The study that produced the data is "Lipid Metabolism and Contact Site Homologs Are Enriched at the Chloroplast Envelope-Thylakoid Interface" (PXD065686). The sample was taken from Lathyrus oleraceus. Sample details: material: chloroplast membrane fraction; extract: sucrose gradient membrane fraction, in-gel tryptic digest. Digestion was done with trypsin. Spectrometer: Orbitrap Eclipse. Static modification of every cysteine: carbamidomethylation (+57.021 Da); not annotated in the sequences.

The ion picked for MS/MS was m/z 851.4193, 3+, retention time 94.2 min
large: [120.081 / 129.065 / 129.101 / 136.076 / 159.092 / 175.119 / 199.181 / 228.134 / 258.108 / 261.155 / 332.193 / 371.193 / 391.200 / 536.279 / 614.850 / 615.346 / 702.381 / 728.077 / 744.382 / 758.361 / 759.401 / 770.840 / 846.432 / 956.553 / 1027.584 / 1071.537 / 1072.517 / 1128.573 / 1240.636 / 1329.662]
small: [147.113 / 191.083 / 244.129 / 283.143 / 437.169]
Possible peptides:
* GAELLNYLYWSNGPQSGSPSVANK, 99%
PTMs: none
Monoisotopic mass: 2551.2343 Da
Share of listed intensity explained: 69%
Bonds covered: 14 of 23
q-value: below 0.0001
Organism: Pisum sativum
Measured neutral mass: 2551.236 Da
Annotated peaks: b2 (129.065), y1-H2O (129.101), imm(Y) (136.076), y1 (147.113), imm(W) (159.092), int(LN) (228.134), y2-NH3 (244.129), b3 (258.108), y2 (261.155), y3 (332.193), b4 (371.193), int(LNY) (391.200), y11 2+ (536.279), y6 (615.346), y7 (702.381), y15 2+ (758.361), y8 (759.401), y9 (846.432), y11 (1071.537), y12 (1128.573), y14 (1329.662)